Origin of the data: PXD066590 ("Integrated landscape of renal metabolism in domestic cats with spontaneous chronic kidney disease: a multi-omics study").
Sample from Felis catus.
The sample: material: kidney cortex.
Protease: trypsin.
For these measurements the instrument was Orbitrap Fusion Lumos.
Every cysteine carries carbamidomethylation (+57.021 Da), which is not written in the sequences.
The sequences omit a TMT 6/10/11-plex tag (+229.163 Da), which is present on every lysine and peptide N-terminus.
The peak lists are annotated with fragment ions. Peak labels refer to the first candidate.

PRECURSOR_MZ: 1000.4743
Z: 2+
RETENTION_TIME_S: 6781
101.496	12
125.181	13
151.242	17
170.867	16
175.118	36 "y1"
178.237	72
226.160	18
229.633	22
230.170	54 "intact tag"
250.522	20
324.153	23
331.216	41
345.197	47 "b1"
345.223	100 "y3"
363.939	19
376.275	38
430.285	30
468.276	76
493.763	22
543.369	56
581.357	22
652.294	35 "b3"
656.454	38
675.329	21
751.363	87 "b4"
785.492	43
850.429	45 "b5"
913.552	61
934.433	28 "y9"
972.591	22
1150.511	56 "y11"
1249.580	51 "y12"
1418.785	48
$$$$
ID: DCFVVSEGANTMDIGR - 0.90
Elemental formula: C80[13C]4H135N22[15N]O29S2
Calculated monoisotopic mass: 1998.9342 Da
Precursor error: -0.1 ppm
Matched intensity: 42%
Protein: 2-hydroxyacyl-CoA lyase (HACL1, A0ABI7ZXF7)
Taxon: Felis catus
Measured neutral mass: 1998.934 Da
Residues whose order the peaks leave open: C2-F3, S6-E7, G8-D13, I14-G15